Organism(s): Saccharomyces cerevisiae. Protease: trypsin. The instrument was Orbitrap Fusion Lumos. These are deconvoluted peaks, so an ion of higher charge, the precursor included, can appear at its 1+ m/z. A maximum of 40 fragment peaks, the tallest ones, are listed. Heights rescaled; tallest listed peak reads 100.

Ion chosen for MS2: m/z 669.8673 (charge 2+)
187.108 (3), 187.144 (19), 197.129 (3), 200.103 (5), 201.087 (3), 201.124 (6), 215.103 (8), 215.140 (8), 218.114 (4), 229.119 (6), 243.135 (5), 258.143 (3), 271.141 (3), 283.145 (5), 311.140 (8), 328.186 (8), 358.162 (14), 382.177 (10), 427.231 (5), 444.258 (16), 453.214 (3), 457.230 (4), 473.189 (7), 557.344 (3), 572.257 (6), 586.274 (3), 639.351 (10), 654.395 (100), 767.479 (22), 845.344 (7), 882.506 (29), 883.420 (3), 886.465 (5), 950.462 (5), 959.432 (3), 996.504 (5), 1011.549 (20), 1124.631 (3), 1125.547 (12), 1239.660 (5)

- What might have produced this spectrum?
  1. VDLEDLPLPATR | high

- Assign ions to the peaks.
  444.258 is y4; 557.344 is y5 +L; 654.395 is y6 +P; 767.479 is y7 +L; 882.506 is y8 +D; 1011.549 is y9 +E; 1124.631 is y10 +L; 1239.660 is y11 +D; 215.103 is b2 +VD; 328.186 is b3 +L; 457.230 is b4 +E; 572.257 is b5 +D; 427.231 is y4-17; 187.108 is a2; 201.124 is int. DL-28; 215.140 is int. LE-28; 229.119 is int. DL; 243.135 is int. LE; 358.162 is int. DLE; 473.189 is int. DLED

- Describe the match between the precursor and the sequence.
  Theory gives m/z 669.8668; the error is then +0.7 ppm.

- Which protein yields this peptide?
  Putative ATP-dependent RNA helicase YLR419W (YLR419W, Q06698), residues 1271 to 1282.